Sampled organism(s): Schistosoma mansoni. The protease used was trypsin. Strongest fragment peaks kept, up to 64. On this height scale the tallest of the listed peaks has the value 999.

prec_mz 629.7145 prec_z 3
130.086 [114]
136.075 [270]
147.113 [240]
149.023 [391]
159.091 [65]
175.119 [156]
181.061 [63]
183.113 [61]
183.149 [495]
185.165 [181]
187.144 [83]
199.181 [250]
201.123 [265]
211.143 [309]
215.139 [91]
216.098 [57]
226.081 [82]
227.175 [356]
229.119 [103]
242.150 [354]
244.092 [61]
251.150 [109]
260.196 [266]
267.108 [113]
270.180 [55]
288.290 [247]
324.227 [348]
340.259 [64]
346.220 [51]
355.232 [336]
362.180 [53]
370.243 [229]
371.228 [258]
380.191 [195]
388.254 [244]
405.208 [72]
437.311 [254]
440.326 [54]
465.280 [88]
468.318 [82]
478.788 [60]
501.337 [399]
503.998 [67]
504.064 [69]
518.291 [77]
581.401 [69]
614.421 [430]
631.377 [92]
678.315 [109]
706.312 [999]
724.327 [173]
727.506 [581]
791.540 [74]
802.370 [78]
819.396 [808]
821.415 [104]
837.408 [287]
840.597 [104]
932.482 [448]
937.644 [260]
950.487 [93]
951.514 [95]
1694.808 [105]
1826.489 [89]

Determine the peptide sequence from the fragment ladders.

The precursor, m/z 629.7145 with charge state 3+, has neutral mass 1886.122 Da.

Series: y; read from: C-terminus; start: water plus a proton (19.018):
y1 147.113: +128.095 = K
y2 260.196: +113.083 = L/I
y3 388.254: +128.058 = Q
y4 501.337: +113.083 = L/I
y5 614.421: +113.084 = L/I
y6 727.506: +113.085 = L/I
y7 840.597: +113.091 = L/I
y8 937.644: +97.047 = P
Taking the last y ion from MH+ leaves 949.48 = a gap (residues unknown)

b ladder from the N-terminus, baseline proton = 1.007:
b2 244.092: +243.085 = tentatively D + Q, or E + N, or G + W, order unknown
b(n) 724.327: +480.235 = a gap (residues unknown)
b(n) 837.408: +113.081 = L/I
b(n) 950.487: +113.079 = L/I

Together the steps give [243.085 Da][480.235 Da]LLPLLLLQLK, with each open stretch written as its mass. Mass does not tell L from I, so L stands for either.

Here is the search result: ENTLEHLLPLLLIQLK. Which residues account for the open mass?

- EN: calculated 243.086, observed 243.085
- TLEH: calculated 480.233, observed 480.235
Total: 1886.124 Da calculated, 1886.122 Da from the precursor.

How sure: 99%
Explained peaks:
147.113 → y1+ +K
260.196 → y2+ +L
388.254 → y3+ +Q
501.337 → y4+ +I
614.421 → y5+ +L
727.506 → y6+ +L
840.597 → y7+ +L
937.644 → y8+ +P
244.092 → b2+ +EN
724.327 → b6+
837.408 → b7+ +L
950.487 → b8+ +L
130.086 → y1-NH3+
370.243 → y3-H2O+
371.228 → y3-NH3+
226.081 → b2-H2O+
706.312 → b6-H2O+
819.396 → b7-H2O+
932.482 → b8-H2O+
216.098 → a2+
183.149 → int(LP-CO)
187.144 → int(TL-CO)
199.181 → int(LL-CO)
211.143 → int(LP)
215.139 → int(TL)
227.175 → int(LL)
242.150 → int(IQ)
251.150 → int(HL)
267.108 → int(EH)
324.227 → int(LLP)
340.259 → int(LLL)
355.232 → int(LIQ)
362.180 → int(LEH-H2O)
380.191 → int(LEH)
437.311 → int(LLPL)
468.318 → int(LLIQ)